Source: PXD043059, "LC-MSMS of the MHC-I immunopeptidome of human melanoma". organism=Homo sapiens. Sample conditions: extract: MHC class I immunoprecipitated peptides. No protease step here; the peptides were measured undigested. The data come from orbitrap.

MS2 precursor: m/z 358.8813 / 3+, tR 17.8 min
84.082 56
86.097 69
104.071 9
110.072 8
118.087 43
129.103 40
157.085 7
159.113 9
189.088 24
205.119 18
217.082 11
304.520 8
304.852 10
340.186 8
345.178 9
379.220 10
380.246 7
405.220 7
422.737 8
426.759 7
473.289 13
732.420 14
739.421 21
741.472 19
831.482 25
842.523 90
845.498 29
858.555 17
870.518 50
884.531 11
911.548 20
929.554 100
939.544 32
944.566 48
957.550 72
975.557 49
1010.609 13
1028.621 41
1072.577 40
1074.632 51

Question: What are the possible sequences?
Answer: SEKRKQISV (confidence 0.99)

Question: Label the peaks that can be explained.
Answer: 929.554 = a8 | 842.523 = a7 | 957.550 = b8 | 86.097 = immonium L/I | 84.082 = immonium K-NH3 | 1074.632 = p | 870.518 = b7 | 118.087 = y1 | 939.544 = b8-H2O | 189.088 = a2 | 739.421 = b6-H2O | 205.119 = y2 | 858.555 = y7 | 217.082 = b2 | 379.220 = b6++ | 345.178 = b3 | 426.759 = b7-H2O++

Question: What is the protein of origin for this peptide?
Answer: Glycogen phosphorylase, brain form (PYGB, P11216), residues 8 to 16.

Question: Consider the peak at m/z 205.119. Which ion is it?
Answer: You are looking at y2 at m/z 205.119, which corresponds to the last 2 residues (SV), charge 1+.

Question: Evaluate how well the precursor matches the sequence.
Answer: Compared with the calculated m/z (358.8804), the error amounts to +2.6 ppm.

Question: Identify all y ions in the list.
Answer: y1, y2 and y7.